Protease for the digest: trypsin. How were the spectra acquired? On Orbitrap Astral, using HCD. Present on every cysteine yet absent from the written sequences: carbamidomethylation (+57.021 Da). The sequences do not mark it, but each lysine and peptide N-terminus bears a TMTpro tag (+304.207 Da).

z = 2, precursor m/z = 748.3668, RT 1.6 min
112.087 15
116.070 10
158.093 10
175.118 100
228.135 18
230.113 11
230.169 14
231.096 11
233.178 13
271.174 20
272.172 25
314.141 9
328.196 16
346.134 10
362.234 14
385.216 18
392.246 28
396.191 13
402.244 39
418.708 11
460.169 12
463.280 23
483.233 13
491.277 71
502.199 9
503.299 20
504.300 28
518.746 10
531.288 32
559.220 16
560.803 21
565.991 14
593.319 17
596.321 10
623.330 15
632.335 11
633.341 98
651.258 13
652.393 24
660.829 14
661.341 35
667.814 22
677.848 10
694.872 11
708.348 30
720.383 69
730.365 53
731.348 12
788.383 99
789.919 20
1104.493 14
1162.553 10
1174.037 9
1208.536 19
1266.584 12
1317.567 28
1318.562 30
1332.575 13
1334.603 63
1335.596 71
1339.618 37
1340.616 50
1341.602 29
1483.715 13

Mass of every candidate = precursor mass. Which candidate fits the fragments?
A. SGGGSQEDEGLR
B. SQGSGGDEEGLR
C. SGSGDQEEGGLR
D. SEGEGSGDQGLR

C, that is, SGSGDQEEGGLR.

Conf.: 99%
Fragment matches: {"y1": 175.118, "y4": 402.244, "y5": 531.288, "y7": 788.383, "y11": 1104.493, "b1": 392.246, "b4": 593.319, "b5": 708.348, "b10": 1208.536, "y1-NH3": 158.093, "y2-NH3": 271.174, "y3-NH3": 328.196, "y4-NH3": 385.216, "int GGL": 228.135, "Imm-R-NH3": 112.087}